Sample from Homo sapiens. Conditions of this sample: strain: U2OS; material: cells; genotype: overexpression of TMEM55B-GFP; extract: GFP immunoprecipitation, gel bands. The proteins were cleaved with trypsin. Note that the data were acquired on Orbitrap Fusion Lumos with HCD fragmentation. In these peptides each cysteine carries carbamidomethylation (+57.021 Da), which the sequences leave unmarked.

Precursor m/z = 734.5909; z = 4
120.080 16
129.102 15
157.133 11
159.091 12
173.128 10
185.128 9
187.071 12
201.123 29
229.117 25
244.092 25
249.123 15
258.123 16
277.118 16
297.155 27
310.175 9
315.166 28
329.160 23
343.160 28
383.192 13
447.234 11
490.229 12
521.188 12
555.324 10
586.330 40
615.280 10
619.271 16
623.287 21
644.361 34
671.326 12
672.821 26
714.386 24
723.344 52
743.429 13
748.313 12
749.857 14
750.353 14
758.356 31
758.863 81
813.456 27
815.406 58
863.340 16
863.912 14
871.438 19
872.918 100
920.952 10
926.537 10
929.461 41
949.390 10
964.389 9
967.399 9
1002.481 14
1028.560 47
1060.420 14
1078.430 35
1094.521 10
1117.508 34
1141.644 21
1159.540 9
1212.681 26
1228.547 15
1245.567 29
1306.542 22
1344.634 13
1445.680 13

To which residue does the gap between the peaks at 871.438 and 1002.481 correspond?
They sit 131.043 apart, and that matches methionine (M) (residue mass 131.040).

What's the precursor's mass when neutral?
In daltons, 2934.334, from (m/z − 1.00728) × 4.

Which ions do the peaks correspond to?
120.080  immonium F
129.102  y_1-H2O
157.133  IA-CO internal
173.128  TV-CO internal
185.128  IA internal
187.071  b_2
201.123  TV internal
229.117  ID internal
244.092  b_3
249.123  FE-CO internal
277.118  FE internal
310.175  y_2
315.166  a_4
343.160  b_4
447.234  y_3
490.229  b_5
521.188  FEED internal
619.271  b_6
623.287  y_10++
671.326  y_5
672.821  y_11++
723.344  y_12++
748.313  b_7
749.857  y_13-H2O++
750.353  y_13-NH3++
758.356  y_6
758.863  y_13++
815.406  y_14++
863.340  b_8
863.912  y_15-H2O++
871.438  y_7
872.918  y_15++
920.952  y_16-NH3++
929.461  y_16++
1002.481  y_8
1060.420  b_10-H2O
1078.430  b_10
1094.521  y_19++
1117.508  y_9
1228.547  y_10-NH3
1245.567  y_10
1306.542  b_12
1344.634  y_11
1445.680  y_12

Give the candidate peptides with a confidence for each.
ADGVFEEDSQIDIATVQDMLSSHHYK
Certainty: firm

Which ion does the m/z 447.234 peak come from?
Peak at m/z 447.234, assigned y_3: the last 3 residues (HYK), charge 1+.

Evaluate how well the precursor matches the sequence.
Error in ppm: +0.1 (calculated m/z 734.5908).

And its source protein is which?
Target of rapamycin complex 2 subunit MAPKAP1 (MAPKAP1, Q9BPZ7), residues 359 to 384.